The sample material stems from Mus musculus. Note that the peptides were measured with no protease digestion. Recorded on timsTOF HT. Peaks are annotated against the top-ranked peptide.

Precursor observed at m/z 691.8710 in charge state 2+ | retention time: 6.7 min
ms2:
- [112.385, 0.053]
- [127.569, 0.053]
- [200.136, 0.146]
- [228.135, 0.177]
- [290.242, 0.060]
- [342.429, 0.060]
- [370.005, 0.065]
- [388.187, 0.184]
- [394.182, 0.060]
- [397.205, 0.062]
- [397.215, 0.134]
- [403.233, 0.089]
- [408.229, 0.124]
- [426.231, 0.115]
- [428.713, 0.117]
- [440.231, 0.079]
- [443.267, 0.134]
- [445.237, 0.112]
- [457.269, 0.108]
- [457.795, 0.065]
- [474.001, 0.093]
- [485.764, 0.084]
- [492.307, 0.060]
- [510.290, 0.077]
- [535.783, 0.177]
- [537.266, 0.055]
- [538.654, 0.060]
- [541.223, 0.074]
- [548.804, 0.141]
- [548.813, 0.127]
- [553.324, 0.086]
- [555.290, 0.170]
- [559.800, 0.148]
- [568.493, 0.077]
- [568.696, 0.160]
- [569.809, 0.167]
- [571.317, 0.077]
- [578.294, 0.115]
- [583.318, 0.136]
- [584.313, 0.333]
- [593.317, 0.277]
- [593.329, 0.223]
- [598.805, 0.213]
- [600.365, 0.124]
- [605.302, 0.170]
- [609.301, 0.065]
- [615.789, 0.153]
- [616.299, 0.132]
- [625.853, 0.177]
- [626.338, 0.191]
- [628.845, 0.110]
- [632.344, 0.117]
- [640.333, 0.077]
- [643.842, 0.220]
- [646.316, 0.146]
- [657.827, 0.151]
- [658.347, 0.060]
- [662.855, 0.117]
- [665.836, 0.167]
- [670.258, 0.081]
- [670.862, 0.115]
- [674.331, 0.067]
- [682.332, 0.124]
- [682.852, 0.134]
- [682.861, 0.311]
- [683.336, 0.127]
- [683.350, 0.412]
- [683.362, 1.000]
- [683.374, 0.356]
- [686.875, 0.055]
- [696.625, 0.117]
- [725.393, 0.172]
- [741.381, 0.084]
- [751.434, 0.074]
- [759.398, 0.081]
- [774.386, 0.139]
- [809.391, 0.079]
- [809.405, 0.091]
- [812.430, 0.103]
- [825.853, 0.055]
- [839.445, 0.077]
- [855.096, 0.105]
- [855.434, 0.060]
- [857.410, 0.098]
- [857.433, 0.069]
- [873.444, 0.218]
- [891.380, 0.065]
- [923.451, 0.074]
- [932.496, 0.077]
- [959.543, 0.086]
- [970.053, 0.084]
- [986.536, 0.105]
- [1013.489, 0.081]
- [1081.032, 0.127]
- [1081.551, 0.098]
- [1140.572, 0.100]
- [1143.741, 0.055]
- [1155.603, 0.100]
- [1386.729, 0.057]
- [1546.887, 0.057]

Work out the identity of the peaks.
397.205 → y3
510.290 → y4
725.393 → y6
812.430 → y7
1155.603 → y10
578.294 → y10++
228.135 → b2
443.267 → b4
571.317 → b5
658.347 → b6
873.444 → b8
986.536 → b9
923.451 → y8-NH3
426.231 → b4-NH3
640.333 → b6-H2O
855.434 → b8-H2O
428.713 → b8-NH3++
548.813 → b10-H2O++
200.136 → a2
682.861 → precursor-H2O++
683.350 → precursor-NH3++

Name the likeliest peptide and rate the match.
{"QVKSQSSQLKSY": 0.99}

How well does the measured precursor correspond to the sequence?
Taking 691.8673 as the calculated m/z, the error equals +5.3 ppm.